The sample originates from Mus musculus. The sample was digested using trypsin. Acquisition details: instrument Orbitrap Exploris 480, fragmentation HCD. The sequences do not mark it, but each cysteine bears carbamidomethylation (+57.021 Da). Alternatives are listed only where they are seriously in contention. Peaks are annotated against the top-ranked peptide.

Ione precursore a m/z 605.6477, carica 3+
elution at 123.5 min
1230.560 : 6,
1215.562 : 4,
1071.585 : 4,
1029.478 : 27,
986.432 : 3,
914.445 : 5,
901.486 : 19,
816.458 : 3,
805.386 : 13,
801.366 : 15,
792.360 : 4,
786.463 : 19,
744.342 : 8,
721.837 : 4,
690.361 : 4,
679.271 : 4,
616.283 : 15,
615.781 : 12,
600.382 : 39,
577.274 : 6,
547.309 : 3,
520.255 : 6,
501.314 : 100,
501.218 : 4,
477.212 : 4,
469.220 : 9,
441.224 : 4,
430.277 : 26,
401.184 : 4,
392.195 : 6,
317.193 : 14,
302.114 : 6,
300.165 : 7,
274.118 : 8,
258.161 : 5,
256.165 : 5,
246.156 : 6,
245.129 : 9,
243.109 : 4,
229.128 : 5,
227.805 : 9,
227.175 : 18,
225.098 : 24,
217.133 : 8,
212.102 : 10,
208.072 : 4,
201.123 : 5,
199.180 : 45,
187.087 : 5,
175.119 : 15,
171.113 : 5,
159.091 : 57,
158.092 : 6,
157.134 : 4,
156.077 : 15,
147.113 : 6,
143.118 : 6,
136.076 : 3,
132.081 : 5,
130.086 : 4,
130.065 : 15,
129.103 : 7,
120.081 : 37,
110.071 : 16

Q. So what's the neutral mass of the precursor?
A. The expression (m/z − 1.00728) × 3 evaluates to 1813.921 Da.

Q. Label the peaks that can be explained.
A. y1 at 175.119; y2 at 246.156; y3 at 317.193; y4 at 430.277; y5 at 501.314; y6 at 600.382; y7 at 786.463; y8 at 901.486; y10 at 1071.585; b2 at 225.098; b4 at 469.220; b5 at 616.283; b6 at 744.342; b7 at 801.366; b7(2+) at 401.184; b8 at 914.445; b9 at 1029.478; b10 at 1215.562; y1-17 at 158.092; y2-17 at 229.128; y3-17 at 300.165; a4 at 441.224; internal-GL-28 at 143.118; internal-GL at 171.113; internal-PF-28 at 217.133; internal-PF at 245.129; internal-ALA at 256.165; internal-DW-28 at 274.118; internal-DW at 302.114; internal-PFF at 392.195; internal-PFFQ at 520.255; internal-PFFQG at 577.274; internal-PFFQGL at 690.361; immonium H at 110.071; immonium F at 120.081; immonium W at 159.091

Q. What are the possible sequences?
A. SHPFFQGLDWVALAAR, probability 99%

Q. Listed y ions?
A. y1, y2, y3, y4, y5, y6, y7, y8 and y10.